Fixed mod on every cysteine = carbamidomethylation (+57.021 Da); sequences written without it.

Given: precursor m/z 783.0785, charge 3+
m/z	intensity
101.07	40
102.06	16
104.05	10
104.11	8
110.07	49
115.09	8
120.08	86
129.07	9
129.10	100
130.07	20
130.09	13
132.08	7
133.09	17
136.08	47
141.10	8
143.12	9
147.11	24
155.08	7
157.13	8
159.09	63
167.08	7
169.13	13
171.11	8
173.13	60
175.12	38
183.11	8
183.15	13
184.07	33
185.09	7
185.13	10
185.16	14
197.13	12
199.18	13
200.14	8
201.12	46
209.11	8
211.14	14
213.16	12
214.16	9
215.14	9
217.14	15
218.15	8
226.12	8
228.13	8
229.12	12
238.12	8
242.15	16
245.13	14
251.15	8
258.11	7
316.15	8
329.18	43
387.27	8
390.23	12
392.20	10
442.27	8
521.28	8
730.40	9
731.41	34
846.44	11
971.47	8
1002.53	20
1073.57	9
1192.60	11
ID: SIQLPSAPFFWAGVDPLMTAAK 0.99
Mods: none
Monoisotopic mass: 2346.2082 Da
Error: +2.3 ppm
Cleavages seen: 11 of 21
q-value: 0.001
Observed mass: 2346.214 Da
Order taken from the database: S1-I2, P5-W11, G13-V14, P16-L17, T19-A20
Peaks accounted for: y1-H2O at 129.10 | imm. F at 120.08 | imm. W at 159.09 | a2 at 173.13 | b2 at 201.12 | b3 at 329.18 | imm. Q at 101.07 | y7 at 731.41 | y1 at 147.11 | y10 at 1002.53 | y1-NH3 at 130.09 | y4 at 390.23 | y8 at 846.44 | int. PFF at 392.20 | imm. M at 104.05 | y11 at 1073.57 | int. AGV at 228.13 | y2 at 218.15 | b4 at 442.27 | b2-H2O at 183.11 | y5 at 521.28 | y2-H2O at 200.14

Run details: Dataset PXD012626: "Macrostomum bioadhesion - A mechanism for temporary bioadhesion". Sampled organism(s): Macrostomum lignano. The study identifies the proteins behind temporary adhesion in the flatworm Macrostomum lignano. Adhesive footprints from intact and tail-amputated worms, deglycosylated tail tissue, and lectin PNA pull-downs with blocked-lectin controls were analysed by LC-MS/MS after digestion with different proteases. Experimental condition: strain: DV1. The proteins had been digested by trypsin. Spectra were acquired by HCD fragmentation; the instrument was Q Exactive.